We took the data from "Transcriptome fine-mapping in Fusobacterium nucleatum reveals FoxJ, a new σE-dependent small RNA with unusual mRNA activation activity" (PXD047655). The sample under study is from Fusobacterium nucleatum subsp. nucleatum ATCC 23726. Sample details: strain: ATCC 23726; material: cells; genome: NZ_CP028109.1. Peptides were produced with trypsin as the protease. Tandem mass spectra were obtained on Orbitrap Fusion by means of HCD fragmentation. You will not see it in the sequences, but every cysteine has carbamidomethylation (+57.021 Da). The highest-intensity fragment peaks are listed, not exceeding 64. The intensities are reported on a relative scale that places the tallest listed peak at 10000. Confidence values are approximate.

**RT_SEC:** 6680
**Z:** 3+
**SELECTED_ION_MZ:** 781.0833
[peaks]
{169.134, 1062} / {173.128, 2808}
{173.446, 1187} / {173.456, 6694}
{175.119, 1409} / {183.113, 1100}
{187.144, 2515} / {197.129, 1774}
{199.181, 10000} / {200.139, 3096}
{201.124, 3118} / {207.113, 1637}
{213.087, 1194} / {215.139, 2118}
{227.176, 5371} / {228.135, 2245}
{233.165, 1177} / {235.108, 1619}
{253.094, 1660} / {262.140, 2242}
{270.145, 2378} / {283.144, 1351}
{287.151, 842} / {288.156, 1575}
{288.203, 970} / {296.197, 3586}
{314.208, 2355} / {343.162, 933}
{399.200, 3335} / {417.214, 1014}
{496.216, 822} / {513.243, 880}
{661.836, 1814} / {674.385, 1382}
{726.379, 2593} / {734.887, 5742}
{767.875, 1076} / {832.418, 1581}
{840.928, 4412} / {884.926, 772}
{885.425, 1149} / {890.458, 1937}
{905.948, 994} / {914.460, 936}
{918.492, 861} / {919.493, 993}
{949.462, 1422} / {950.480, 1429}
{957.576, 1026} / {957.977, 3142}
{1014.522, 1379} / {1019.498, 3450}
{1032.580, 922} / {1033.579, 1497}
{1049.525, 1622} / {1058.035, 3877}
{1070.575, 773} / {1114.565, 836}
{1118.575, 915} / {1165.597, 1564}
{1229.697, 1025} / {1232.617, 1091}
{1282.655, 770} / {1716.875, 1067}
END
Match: LLSLSFPDFRPLINNTNHDK (prob. 99%)
PTMs: none | Calculated monoisotopic mass: 2340.2226 Da | Precursor error: +2.3 ppm | Bonds covered: 10 of 19 | Species: Fusobacterium nucleatum | Residues whose order the peaks leave open: P7-D8, F9-R10, P11-T16, D19-K20
Interpreted peaks:
int LS-CO: 173.128
int LS-H2O: 183.113
a2: 199.181
int IN-CO: 200.139
int LS: 201.124
int SF-CO: 207.113
int PD: 213.087
b2: 227.176
int IN: 228.135
int SF: 235.108
int HD: 253.094
y2: 262.140
int SLS-H2O: 270.145
int SLS: 288.156
b3-H2O: 296.197
b3: 314.208
y3: 399.200
y4-NH3: 496.216
y4: 513.243
y12-NH3²⁺: 726.379
y12²⁺: 734.887
y14-NH3²⁺: 832.418
y14²⁺: 840.928
y15-NH3²⁺: 905.948
y15²⁺: 914.460
y16-NH3²⁺: 949.462
y16²⁺: 957.977
y17²⁺: 1014.522
y18-NH3²⁺: 1049.525
y18²⁺: 1058.035
y10: 1165.597